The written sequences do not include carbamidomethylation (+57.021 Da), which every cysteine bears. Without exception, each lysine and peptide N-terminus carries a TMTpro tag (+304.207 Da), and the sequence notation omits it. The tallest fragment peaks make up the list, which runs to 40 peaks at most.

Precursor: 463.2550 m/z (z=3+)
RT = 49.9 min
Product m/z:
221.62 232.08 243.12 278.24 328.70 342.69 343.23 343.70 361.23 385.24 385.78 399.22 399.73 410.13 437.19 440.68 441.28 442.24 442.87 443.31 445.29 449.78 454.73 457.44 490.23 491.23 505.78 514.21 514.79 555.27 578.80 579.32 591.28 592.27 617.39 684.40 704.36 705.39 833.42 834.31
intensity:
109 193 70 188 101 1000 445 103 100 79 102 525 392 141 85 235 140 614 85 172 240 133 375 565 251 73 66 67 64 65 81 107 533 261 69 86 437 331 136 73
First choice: HLELTEEGR, firm
Theoretical neutral mass: 1386.7428 Da; Error: +0.3 ppm; Bond coverage: 7 of 8; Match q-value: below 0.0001; Measured neutral mass: 1386.743 Da; Order not shown by the fragments: G8-R9
Fragment ions: b3^2 342.69, b1 442.24, prec-H2O^3 457.44, y5 591.28, b4^2 399.22, y6 704.36, y5+i 592.27, y4 490.23, y2 232.08, b2^2 278.24, y7 833.42, b5^2 449.78, b1^2 221.62, y3 361.23, b3 684.40, b7^2 578.80, y4+i 491.23, y7+i 834.31, b6^2 514.21, b2 555.27

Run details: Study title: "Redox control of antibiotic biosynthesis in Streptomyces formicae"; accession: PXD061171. The origin of the sample is Streptomyces formicae. Sample details: material: whole-cell biomass; medium: SFM agar; time: 5 days growth. The peptides come from proteins digested with trypsin. Fragmentation was carried out by CID, with Orbitrap Eclipse as the instrument. Fragment masses are of low resolution, good to about 0.5 m/z.